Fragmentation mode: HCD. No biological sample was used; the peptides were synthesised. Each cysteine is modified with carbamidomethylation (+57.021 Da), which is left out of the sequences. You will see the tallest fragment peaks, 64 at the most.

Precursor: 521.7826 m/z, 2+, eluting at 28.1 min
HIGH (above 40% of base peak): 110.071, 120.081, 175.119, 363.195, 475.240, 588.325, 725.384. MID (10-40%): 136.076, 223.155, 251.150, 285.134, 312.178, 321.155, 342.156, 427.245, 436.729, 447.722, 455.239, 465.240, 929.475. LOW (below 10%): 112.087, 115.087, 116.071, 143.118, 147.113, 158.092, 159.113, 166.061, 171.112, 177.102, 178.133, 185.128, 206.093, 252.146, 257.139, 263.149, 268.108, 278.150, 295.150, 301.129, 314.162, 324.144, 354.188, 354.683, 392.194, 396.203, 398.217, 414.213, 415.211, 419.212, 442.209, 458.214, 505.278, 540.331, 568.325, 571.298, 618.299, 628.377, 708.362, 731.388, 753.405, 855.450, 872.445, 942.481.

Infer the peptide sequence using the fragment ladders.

The precursor, m/z 521.7826 with charge state 2+, has neutral mass 1041.551 Da.

y ladder, read from the C-terminal end, beginning with water plus a proton (19.018):
y1 175.119: +156.101 = R
y2 312.178: +137.059 = H
y3 475.240: +163.062 = Y
y4 588.325: +113.085 = L/I
y5 725.384: +137.059 = H
y6 872.445: +147.061 = F
y7 929.475: +57.030 = G
Beyond the last y ion, up to the whole peptide (MH+): 113.08 = L/I

b series from the N-terminal end, starting value H+ (1.007):
b2 171.112: +170.105 = a gap, perhaps A + V, or G + L/I
b4 455.239: +284.127 = a gap, perhaps F + H
b5 568.325: +113.086 = L/I
b6 731.388: +163.063 = Y
MH+ - H2O - last b ion: 293.16 = a gap, perhaps H + R

The peptide assignment is IGFHLYHR, for which the calculated mass is 1041.551 Da. Telling L from I takes more than these masses.

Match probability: 0.99
Assigned peaks: 588.325 y4, 363.195 y5++, 475.240 y3, 175.119 y1, 110.071 imm(H), 120.081 imm(F), 725.384 y5, 465.240 y7++, 929.475 y7, 342.156 GFH internal, 427.245 a4, 312.178 y2, 455.239 b4, 251.150 HL internal, 285.134 FH internal, 436.729 y6++, 223.155 HL-CO internal, 136.076 imm(Y), 257.139 FH-CO internal, 171.112 b2, 295.150 y2-NH3, 158.092 y1-NH3, 872.445 y6, 571.298 y4-NH3, 568.325 b5, 458.214 y3-NH3, 540.331 a5, 143.118 a2, 301.129 YH internal, 414.213 HLY internal, 112.087 imm(R-NH3), 708.362 y5-NH3, 398.217 FHL internal, 354.683 y5-NH3++, 731.388 b6